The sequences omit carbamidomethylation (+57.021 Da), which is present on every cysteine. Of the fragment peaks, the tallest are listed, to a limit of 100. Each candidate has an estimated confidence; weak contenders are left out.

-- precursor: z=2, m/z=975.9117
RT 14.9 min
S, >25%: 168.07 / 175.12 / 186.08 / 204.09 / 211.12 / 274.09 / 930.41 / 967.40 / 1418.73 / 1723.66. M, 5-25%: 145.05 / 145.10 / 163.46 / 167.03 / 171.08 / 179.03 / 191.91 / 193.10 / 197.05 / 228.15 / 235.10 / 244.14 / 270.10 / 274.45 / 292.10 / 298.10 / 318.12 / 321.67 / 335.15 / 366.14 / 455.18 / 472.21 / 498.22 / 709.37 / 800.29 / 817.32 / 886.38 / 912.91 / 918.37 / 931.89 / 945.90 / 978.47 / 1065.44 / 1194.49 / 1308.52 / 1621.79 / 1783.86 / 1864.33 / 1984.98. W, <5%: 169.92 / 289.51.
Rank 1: ARGPTCNEFTGQCHCR (high)
Modified residues: only the fixed ones | Formula: C76H119N29O26S3 | Precursor error: +2.3 ppm | Explained intensity: 35% | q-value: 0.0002 | From protein: Laminin subunit beta-2 (LAMB2, P55268) | Position in protein: 1102-1117 | Organism: Homo sapiens | Residues whose order the peaks leave open: A1-R2, G3-C6, G11-C13
Peak assignments:
m/z 175.12: y1
m/z 335.15: y2
m/z 472.21: y3
m/z 817.32: y6
m/z 918.37: y7
m/z 1065.44: y8
m/z 1194.49: y9
m/z 1308.52: y10
m/z 1723.66: y14
m/z 228.15: b2
m/z 886.38: b8
m/z 318.12: y2-NH3
m/z 455.18: y3-NH3
m/z 800.29: y6-NH3
m/z 931.89: y15-NH3²⁺
m/z 211.12: b2-NH3
m/z 967.40: parent-NH3²⁺

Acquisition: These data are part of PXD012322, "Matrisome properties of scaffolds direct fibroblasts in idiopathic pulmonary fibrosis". Sampled organism(s): Homo sapiens. Recorded for this sample: clinical group: healthy. Digest: trypsin. Mass spectrometer: Q Exactive. Fragmentation method: HCD.